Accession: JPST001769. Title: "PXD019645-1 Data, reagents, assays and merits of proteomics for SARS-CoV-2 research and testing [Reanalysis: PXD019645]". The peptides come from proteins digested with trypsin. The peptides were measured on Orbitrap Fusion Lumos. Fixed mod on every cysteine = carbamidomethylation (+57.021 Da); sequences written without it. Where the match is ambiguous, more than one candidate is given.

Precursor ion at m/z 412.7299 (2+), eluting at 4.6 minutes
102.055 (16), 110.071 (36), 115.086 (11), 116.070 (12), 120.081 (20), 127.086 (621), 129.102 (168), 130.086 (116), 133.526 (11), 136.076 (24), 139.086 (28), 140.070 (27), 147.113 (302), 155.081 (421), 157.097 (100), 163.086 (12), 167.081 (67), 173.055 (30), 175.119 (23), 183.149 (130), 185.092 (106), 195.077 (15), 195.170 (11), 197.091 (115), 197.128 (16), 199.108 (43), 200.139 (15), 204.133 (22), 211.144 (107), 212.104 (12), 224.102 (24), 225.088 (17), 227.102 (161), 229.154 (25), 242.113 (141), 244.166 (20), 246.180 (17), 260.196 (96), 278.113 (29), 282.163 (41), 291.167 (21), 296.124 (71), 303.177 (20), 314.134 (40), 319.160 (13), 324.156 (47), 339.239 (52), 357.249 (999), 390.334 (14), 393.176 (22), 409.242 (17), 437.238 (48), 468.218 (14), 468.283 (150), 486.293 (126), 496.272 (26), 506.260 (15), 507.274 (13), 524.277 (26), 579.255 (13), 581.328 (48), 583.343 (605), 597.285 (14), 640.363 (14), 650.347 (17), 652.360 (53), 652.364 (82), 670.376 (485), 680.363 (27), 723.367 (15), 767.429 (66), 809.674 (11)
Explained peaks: y1 (147.113) | y2 (260.196) | y3 (357.249) | y4 (486.293) | y5 (583.343) | y6 (670.376) | y7 (767.429) | b2 (155.081) | b3 (242.113) | y1-H2O (129.102) | y1-NH3 (130.086) | y3-H2O (339.239) | y4-H2O (468.283) | y6-H2O (652.364) | b3-H2O (224.102) | a2 (127.086) | int(PS-CO) (157.097) | int(PS-H2O) (167.081) | int(PL-CO) (183.149) | int(PS) (185.092) | int(PE-CO) (199.108) | int(PL) (211.144) | int(PE) (227.102) | int(SPE-H2O) (296.124) | int(SPE) (314.134) | int(PEP) (324.156) | int(PEPL) (437.238) | imm E (102.055)
Shortlist:
1) GPSPEPLK (99%)
Modified residues: none | Monoisotopic mass: 823.4440 Da | Matched intensity: 84% | Cleavages seen: 7 of 7 | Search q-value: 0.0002 | Neutral mass: 823.445 Da | Residues the ladder does not order: none